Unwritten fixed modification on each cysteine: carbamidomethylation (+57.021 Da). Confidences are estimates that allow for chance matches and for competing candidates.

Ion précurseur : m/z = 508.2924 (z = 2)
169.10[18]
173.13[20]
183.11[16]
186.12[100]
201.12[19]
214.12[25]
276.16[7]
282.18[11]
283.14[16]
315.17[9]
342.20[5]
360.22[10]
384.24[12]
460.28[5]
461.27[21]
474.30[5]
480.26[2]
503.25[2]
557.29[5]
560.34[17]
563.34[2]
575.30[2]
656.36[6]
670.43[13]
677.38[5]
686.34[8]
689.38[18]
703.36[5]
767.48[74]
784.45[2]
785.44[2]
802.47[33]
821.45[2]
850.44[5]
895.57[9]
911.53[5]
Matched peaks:
m/z 173.13: internal VT-CO
m/z 183.11: internal VT-H2O
m/z 186.12: a2+
m/z 201.12: internal VT
m/z 214.12: b2+
m/z 315.17: internal VTN
m/z 342.20: internal VLE
m/z 360.22: y3+
m/z 461.27: y4+
m/z 560.34: y5+
m/z 656.36: b6+
m/z 689.38: y6+
m/z 785.44: y7-NH3+
m/z 802.47: y7+
First choice: NVLEVTNVK
Confidence: confident
Mods: none
Molecular formula: C44H78N12O15
Calculated monoisotopic mass: 1014.5710 Da
Mass error: -0.7 ppm
Matched intensity: 58%
Protein match: Receptor-type tyrosine-protein phosphatase F (LOC106569653, A0ABM3CV27)
Taxon: Salmo salar
Precursor neutral mass: 1014.570 Da

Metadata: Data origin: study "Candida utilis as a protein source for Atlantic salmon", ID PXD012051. In terms of species, the sample is from Salmo salar. Recorded for this sample: material: blood plasma. The digesting enzyme was trypsin. MS instrument: Q Exactive.